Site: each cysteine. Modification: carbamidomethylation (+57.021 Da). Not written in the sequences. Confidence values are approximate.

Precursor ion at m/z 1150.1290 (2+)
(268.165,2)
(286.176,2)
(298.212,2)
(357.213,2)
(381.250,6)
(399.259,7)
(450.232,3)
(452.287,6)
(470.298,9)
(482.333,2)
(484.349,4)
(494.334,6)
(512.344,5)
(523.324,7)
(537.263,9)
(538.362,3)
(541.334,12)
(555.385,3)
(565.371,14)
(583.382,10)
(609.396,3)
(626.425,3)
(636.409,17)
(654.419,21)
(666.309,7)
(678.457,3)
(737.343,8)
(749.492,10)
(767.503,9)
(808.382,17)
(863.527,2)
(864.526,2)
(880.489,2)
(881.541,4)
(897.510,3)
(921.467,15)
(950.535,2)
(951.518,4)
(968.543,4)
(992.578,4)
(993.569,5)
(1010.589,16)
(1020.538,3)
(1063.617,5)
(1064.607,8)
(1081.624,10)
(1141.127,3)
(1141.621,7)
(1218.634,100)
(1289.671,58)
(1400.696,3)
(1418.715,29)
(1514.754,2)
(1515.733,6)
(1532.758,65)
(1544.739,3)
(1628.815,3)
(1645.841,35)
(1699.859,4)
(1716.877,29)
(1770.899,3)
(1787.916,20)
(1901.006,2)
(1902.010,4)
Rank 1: LLATLAALNEAPTVIAAESSTSR (firm)
Modifications: none
Elemental formula: C99H171N27O35
Error: +0.2 ppm
Intensity explained: 90%
Backbone bonds with an ion: 16 of 22
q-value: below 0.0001
Precursor neutral mass: 2298.243 Da
Explained peaks:
450.232 y4
537.263 y5
666.309 y6
737.343 y7
808.382 y8
921.467 y9
1020.538 y10
1218.634 y12
1289.671 y13
1418.715 y14
1532.758 y15
1645.841 y16
1716.877 y17
1787.916 y18
1901.006 y19
298.212 b3
399.259 b4
512.344 b5
583.382 b6
654.419 b7
767.503 b8
881.541 b9
1010.589 b10
1081.624 b11
1400.696 y14-H2O
1514.754 y15-H2O
1515.733 y15-NH3
1628.815 y16-NH3
1699.859 y17-NH3
1770.899 y18-NH3
381.250 b4-H2O
494.334 b5-H2O
565.371 b6-H2O
636.409 b7-H2O
749.492 b8-H2O
864.526 b9-NH3
992.578 b10-H2O
993.569 b10-NH3
1063.617 b11-H2O
1064.607 b11-NH3
484.349 a5
555.385 a6
626.425 a7
1141.127 precursor-H2O 2+
1141.621 precursor-NH3 2+
268.165 int. LAT-H2O
286.176 int. LAT
357.213 int. ATLA
1902.010 y19 iso1

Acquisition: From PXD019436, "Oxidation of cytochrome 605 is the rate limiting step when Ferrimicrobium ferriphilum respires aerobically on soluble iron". Taxon: Ferrimicrobium acidiphilum DSM 19497. Conditions of this sample: strain: DSM 19497; material: cells. Cleaved with trypsin. Spectra from Orbitrap Fusion, fragmentation method HCD.